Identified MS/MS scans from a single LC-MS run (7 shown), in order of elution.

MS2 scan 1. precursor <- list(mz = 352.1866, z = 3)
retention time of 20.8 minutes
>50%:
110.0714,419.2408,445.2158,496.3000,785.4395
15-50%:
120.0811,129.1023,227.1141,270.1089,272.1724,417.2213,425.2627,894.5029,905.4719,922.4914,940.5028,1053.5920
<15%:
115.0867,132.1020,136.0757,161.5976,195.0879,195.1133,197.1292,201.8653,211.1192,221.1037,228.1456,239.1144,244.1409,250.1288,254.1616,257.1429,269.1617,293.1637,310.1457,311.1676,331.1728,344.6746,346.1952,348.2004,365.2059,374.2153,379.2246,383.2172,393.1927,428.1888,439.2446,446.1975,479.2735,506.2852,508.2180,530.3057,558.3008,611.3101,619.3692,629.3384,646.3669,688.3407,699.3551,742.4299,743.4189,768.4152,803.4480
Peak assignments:
161.60 y2++ +RF
419.24 y3 +P
688.34 y6 +PGD
344.67 y6++
310.15 b6-NH3++
270.11 int(PGD)
110.07 imm. H
120.08 imm. F
Peptide: KTHPGDPRF - probable
Probable second peptide in the scan: SRSNIARHL [z=3] - y1 132.10, b2 244.14, y2 269.16, b3 331.17, y3 425.26, b4 445.22, y4 496.30, b5 558.30, b6 629.34, b7 785.44, b8 922.49

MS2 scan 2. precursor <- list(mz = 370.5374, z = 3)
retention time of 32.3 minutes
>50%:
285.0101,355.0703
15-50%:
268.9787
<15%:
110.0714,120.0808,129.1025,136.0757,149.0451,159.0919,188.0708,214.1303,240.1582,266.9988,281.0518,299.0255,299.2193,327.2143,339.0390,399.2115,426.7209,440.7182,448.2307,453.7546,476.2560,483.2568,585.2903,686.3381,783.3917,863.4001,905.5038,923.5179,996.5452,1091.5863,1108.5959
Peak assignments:
448.23 y3 +RSW
585.29 y4 +H
686.34 y5 +T
783.39 y6 +P
214.13 b2 +RG
327.21 b3 +I
905.50 b8
299.22 a3
110.07 imm. H
159.09 imm. W
Peptide: RGIPTHRSW - secure

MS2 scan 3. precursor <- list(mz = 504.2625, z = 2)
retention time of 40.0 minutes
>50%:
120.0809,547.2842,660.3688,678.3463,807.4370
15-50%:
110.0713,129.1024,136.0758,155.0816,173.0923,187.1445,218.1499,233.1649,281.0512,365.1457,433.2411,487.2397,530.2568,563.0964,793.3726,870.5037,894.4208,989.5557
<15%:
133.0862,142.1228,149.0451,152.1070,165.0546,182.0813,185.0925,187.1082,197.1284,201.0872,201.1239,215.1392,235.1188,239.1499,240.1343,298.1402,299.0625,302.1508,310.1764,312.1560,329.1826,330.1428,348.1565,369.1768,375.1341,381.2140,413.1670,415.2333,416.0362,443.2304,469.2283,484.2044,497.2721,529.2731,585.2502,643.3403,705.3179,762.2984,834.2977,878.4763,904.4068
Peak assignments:
218.15 y2 +KA
433.24 y4 +SQ
547.28 y5 +N
660.37 y6 +L
807.44 y7 +F
878.48 y8 +A
201.09 b2 +EA
348.16 b3 +F
201.12 y2-NH3
329.18 y3-NH3
415.23 y4-H2O
529.27 y5-H2O
530.26 y5-NH3
643.34 y6-NH3
330.14 b3-H2O
443.23 b4-H2O
173.09 a2
120.08 imm. F
Peptide: EAFLNSQKA - secure
Probable second peptide in the scan: LTDPEAAKY [z=2] - y1 182.08, b2 215.14, y2 310.18, y3 381.21, y6 678.35, y7 793.37, y8 894.42

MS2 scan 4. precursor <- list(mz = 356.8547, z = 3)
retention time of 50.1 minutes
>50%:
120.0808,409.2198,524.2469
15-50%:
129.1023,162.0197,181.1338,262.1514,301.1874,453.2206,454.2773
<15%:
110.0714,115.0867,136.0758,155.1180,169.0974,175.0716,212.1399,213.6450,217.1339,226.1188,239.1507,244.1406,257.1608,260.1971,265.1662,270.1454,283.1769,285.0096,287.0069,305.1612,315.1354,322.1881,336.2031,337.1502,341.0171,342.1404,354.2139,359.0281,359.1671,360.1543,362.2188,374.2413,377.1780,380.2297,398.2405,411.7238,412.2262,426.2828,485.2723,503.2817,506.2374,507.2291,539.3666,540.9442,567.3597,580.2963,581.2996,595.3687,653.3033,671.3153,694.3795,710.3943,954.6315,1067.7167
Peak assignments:
322.19 y2 +RF
409.22 y3 +S
524.25 y4 +D
671.32 y5 +F
301.19 b3 +KTA
398.24 b4 +P
305.16 y2-NH3
506.24 y4-H2O
653.30 y5-H2O
212.14 b2-H2O
283.18 b3-H2O
380.23 b4-H2O
169.10 int(AP)
244.14 int(SR)
270.15 int(TAP)
359.17 int(DSR)
360.15 int(PFD)
120.08 imm. F
Peptide: KTAPFDSRF - secure

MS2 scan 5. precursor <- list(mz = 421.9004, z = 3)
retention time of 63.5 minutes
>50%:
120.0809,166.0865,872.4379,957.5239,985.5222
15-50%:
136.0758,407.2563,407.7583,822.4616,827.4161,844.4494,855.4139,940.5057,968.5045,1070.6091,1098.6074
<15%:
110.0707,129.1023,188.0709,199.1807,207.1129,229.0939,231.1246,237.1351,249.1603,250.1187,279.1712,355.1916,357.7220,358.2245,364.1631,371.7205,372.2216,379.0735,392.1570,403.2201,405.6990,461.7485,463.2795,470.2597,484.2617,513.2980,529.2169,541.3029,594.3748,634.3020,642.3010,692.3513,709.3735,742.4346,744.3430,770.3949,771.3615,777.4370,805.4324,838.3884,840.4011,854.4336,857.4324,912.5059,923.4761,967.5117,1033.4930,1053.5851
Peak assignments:
166.09 y1 +F
279.17 y2 +L
709.37 b7
355.19 b7++
872.44 b8 +Y
985.52 b9 +L
1098.61 b10 +L
463.28 b4-H2O
692.35 b7-NH3
854.43 b8-H2O
855.41 b8-NH3
967.51 b9-H2O
968.50 b9-NH3
484.26 b9-H2O++
844.45 a8
957.52 a9
1070.61 a10
229.09 int(GGN)
392.16 int(GGNY)
110.07 imm. H
120.08 imm. F
136.08 imm. Y
Peptide: KSKHGGNYLLF - probable

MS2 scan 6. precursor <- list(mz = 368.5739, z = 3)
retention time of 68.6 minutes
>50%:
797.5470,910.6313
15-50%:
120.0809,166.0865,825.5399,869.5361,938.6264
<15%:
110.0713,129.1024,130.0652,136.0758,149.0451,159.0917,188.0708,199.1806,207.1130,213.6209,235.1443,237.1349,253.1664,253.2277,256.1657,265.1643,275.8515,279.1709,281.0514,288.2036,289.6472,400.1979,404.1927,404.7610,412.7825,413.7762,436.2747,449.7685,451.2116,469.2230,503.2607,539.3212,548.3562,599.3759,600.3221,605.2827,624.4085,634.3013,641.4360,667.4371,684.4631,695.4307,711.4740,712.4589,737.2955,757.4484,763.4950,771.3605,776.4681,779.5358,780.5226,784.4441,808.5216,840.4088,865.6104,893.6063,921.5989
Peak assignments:
166.09 y1 +F
279.17 y2 +L
599.38 b5
712.46 b6 +I
825.54 b7 +L
938.63 b8 +L
695.43 b6-NH3
808.52 b7-NH3
404.76 b7-NH3++
921.60 b8-NH3
684.46 a6
797.55 a7
910.63 a8
120.08 imm. F
Peptide: RTRKGILLF - probable
Probable second peptide in the scan: AYVHMVTHF [z=3] - y3 404.19, y4 503.26, y5 634.30, y6 771.36

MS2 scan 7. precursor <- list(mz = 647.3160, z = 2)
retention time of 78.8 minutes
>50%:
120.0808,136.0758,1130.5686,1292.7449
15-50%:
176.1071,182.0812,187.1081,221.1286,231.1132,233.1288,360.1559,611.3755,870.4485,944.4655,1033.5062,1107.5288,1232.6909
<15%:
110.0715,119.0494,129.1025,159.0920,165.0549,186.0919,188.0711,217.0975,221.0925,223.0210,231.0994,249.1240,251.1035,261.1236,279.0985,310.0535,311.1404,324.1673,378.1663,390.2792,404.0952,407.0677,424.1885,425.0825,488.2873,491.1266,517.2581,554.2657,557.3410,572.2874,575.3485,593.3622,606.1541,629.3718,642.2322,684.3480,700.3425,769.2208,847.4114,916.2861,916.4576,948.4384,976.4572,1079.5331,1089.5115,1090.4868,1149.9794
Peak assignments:
187.11 y2 +PA
324.17 y3 +H
572.29 y5 +TF
700.34 y6 +Q
870.45 y8 +GL
1033.51 y9 +Y
517.26 y9++
1130.57 y10 +P
261.12 b2 +YP
424.19 b3 +Y
1107.53 b9
554.27 b9++
1089.51 b9-H2O
233.13 a2
1079.53 a9
221.09 int(YG)
221.13 int(TF-CO)
231.11 int(TF-H2O)
249.12 int(TF)
110.07 imm. H
120.08 imm. F
136.08 imm. Y
Peptide: YPYGLQTFHPA - secure

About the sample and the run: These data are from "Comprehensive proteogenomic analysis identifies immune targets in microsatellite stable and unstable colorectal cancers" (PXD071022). Source species: Homo sapiens. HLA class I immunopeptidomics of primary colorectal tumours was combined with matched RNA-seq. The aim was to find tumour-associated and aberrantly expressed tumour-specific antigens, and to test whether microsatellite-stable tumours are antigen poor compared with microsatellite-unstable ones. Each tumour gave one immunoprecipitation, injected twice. Recorded for this sample: material: primary tumor tissue (colon); clinical group: colorectal adenocarcinoma; extract: HLA class I peptides (W6/32 immunoprecipitation). Protease digestion: not performed. The instrument was Orbitrap Ascend.